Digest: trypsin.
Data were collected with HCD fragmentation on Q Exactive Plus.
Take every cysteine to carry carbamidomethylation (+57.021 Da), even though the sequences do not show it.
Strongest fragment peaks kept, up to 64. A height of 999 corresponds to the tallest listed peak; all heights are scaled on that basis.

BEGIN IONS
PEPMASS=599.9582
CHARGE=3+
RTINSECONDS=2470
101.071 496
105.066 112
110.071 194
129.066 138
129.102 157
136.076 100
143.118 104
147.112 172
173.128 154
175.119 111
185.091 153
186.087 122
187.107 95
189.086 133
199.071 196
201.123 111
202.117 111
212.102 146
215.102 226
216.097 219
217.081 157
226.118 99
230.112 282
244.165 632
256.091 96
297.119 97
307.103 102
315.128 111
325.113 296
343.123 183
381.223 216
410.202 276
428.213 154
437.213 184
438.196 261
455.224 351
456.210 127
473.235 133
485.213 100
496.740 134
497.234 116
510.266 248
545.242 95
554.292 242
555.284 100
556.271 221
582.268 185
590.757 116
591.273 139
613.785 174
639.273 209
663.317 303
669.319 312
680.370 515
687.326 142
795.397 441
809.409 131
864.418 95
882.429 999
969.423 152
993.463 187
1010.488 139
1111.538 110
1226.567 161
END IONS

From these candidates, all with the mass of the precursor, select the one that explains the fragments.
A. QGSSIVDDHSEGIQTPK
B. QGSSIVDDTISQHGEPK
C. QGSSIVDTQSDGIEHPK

Answer C: QGSSIVDTQSDGIEHPK. Matched fragment ions of the b and y series: 10 for A, 11 for B and 16 for C.

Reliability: near certain
Peak annotations:
101.071 → a1+
110.071 → immonium H
129.102 → y1-H2O+
147.112 → y1+
173.128 → int. SI-CO
186.087 → b2+
187.107 → int. VD-CO
189.086 → int. DT-CO
199.071 → int. DT-H2O
201.123 → int. SI
202.117 → int. TQ-CO
212.102 → int. TQ-H2O
215.102 → int. VD
216.097 → int. QS
217.081 → int. DT
230.112 → int. TQ
244.165 → y2+
256.091 → b3-NH3+
343.123 → b4-NH3+
381.223 → y3+
437.213 → int. GIEH
455.224 → b5-H2O+
456.210 → b5-NH3+
473.235 → b5+
496.740 → y9-H2O++
497.234 → y9-NH3++
510.266 → y4+
554.292 → b6-H2O+
556.271 → y10++
613.785 → y11++
663.317 → y12++
669.319 → b7-H2O+
680.370 → y6+
687.326 → b7+
795.397 → y7+
864.418 → y8-H2O+
882.429 → y8+
993.463 → y9-NH3+
1010.488 → y9+
1111.538 → y10+
1226.567 → y11+